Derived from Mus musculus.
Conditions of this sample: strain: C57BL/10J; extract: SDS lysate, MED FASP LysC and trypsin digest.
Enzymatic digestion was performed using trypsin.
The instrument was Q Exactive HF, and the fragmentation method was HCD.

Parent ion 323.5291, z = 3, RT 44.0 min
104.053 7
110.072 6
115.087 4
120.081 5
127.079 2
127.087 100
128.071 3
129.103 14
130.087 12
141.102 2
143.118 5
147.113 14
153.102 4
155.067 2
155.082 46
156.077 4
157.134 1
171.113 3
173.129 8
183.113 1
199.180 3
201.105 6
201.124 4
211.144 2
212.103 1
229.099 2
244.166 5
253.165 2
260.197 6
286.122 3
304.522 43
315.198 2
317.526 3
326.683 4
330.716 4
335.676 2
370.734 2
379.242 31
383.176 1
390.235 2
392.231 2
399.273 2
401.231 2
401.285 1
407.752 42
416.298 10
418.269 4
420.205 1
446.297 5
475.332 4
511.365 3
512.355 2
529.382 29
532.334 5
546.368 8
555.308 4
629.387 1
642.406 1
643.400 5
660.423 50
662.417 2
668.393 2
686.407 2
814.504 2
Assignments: {"147.113": "y1 +K", "260.197": "y2 +I", "416.298": "y3 +R", "529.382": "y4 +I", "660.423": "y5 +M", "330.716": "y5²⁺", "379.242": "y6²⁺ +P", "253.165": "y6³⁺", "814.504": "y7 +G", "407.752": "y7²⁺", "304.522": "y8³⁺ +P", "155.082": "b2 +GP", "212.103": "b3 +G", "129.103": "y1-H2O", "130.087": "y1-NH3", "399.273": "y3-NH3", "512.355": "y4-NH3", "643.400": "y5-NH3", "127.087": "a2", "317.526": "p-H2O³⁺", "201.105": "int. PM-CO", "229.099": "int. PM", "286.122": "int. GPM", "383.176": "int. PGPM", "401.231": "int. MIR", "104.053": "immonium M"}
Peptide call: GPGPMIRIK - firm
PTMs: none
Monoisotopic mass: 967.5637 Da
Precursor mass error: +1.8 ppm
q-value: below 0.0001
Neutral mass: 967.565 Da
Order taken from the database: none